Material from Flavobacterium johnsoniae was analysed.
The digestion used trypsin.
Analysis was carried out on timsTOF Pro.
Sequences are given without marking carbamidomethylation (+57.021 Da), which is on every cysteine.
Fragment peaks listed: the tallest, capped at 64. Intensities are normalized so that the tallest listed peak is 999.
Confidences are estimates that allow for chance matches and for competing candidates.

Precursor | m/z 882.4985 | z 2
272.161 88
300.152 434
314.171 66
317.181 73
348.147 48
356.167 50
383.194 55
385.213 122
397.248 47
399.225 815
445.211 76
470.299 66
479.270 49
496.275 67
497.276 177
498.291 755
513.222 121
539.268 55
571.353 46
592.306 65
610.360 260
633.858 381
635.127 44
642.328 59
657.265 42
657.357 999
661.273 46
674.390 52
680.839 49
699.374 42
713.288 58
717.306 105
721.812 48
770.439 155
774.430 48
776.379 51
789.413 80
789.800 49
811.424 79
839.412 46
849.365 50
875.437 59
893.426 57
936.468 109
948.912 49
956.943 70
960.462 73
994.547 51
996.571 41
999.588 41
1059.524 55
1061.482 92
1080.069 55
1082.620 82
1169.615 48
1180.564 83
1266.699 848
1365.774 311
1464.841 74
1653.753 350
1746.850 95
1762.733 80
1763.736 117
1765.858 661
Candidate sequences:
1. DAIVVPSQAIIPIQDGK: probable
Mods: none | Precursor mass error: -0.3 ppm | Bond coverage: 6 of 16 | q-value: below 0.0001
Fragment matches: 657.357 = y(6); 770.439 = y(7); 1082.620 = y(10); 1266.699 = y(12); 633.858 = y(12)++; 1365.774 = y(13); 1464.841 = y(14); 300.152 = b(3); 399.225 = b(4); 498.291 = b(5); 994.547 = b(10); 674.390 = y(13)-H2O++; 272.161 = a(3); 470.299 = a(5); 610.360 = PSQAII internal